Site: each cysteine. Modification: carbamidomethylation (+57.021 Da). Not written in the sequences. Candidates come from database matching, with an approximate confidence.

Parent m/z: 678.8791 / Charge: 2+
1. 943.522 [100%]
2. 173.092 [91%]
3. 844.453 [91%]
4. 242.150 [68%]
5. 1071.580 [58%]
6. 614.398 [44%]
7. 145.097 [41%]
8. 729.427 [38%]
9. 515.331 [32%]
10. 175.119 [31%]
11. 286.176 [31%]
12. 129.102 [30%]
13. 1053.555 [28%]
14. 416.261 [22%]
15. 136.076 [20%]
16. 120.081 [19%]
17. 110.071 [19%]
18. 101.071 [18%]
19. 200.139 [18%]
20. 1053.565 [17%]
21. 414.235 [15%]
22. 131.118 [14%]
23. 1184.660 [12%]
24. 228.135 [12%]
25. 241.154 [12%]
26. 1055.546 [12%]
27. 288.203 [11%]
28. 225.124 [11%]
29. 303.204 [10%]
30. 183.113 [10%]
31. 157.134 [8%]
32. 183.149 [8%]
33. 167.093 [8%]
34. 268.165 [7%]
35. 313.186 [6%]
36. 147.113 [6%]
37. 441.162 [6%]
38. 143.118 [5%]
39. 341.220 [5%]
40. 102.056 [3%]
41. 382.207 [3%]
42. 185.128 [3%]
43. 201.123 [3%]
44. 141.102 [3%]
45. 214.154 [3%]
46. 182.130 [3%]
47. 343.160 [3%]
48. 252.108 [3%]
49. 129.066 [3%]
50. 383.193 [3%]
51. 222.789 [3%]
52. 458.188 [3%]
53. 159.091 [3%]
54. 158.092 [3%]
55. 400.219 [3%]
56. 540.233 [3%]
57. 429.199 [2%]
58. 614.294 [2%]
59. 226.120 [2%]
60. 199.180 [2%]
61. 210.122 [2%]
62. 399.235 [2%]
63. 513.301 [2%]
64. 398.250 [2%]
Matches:
  TAIQVDDVVQIR, probability 99%
Modified residues: none
Molecular formula: C58H101N17O20
Explained intensity: 75%
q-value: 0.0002
Residues the ladder does not order: T1-A2
Peak identities:
1. 943.522 [100%] "y8"
2. 173.092 [91%] "b2"
3. 844.453 [91%] "y7"
4. 242.150 [68%] "internal IQ"
5. 1071.580 [58%] "y9"
6. 614.398 [44%] "y5"
7. 145.097 [41%] "a2"
8. 729.427 [38%] "y6"
9. 515.331 [32%] "y4"
10. 175.119 [31%] "y1"
11. 286.176 [31%] "b3"
12. 129.102 [30%] "?"
13. 1053.555 [28%] "?"
14. 416.261 [22%] "y3"
15. 136.076 [20%] "?"
16. 120.081 [19%] "?"
17. 110.071 [19%] "?"
18. 101.071 [18%] "immonium Q"
19. 200.139 [18%] "internal QV-CO"
20. 1053.565 [17%] "y9-H2O"
21. 414.235 [15%] "b4"
22. 131.118 [14%] "?"
23. 1184.660 [12%] "y10"
24. 228.135 [12%] "internal QV"
25. 241.154 [12%] "?"
26. 1055.546 [12%] "?"
27. 288.203 [11%] "y2"
28. 225.124 [11%] "?"
29. 303.204 [10%] "?"
30. 183.113 [10%] "?"
31. 157.134 [8%] "internal AI-CO"
32. 183.149 [8%] "?"
33. 167.093 [8%] "?"
34. 268.165 [7%] "b3-H2O"
35. 313.186 [6%] "internal AIQ"
36. 147.113 [6%] "?"
37. 441.162 [6%] "?"
38. 143.118 [5%] "?"
39. 341.220 [5%] "internal IQV"
40. 102.056 [3%] "?"
41. 382.207 [3%] "?"
42. 185.128 [3%] "internal AI"
43. 201.123 [3%] "?"
44. 141.102 [3%] "?"
45. 214.154 [3%] "internal IQ-CO"
46. 182.130 [3%] "?"
47. 343.160 [3%] "internal QVD"
48. 252.108 [3%] "?"
49. 129.066 [3%] "?"
50. 383.193 [3%] "?"
51. 222.789 [3%] "?"
52. 458.188 [3%] "internal QVDD"
53. 159.091 [3%] "?"
54. 158.092 [3%] "y1-NH3"
55. 400.219 [3%] "?"
56. 540.233 [3%] "?"
57. 429.199 [2%] "internal VDDV"
58. 614.294 [2%] "?"
59. 226.120 [2%] "?"
60. 199.180 [2%] "?"
61. 210.122 [2%] "?"
62. 399.235 [2%] "y3-NH3"
63. 513.301 [2%] "b5"
64. 398.250 [2%] "y3-H2O"

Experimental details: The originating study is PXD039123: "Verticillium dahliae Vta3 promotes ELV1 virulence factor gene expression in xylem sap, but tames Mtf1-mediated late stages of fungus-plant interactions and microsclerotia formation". The origin of the sample is Verticillium dahliae JR2. Conditions of this sample: strain: JR2; material: mycelium; medium: potato dextrose medium; time: 5 days growth; extract: GFP-Trap pull-down eluate. Proteins were digested with trypsin. The spectra were recorded on Q Exactive HF. Fragment m/z values are singly charged equivalents where a charge could be assigned, and as recorded otherwise.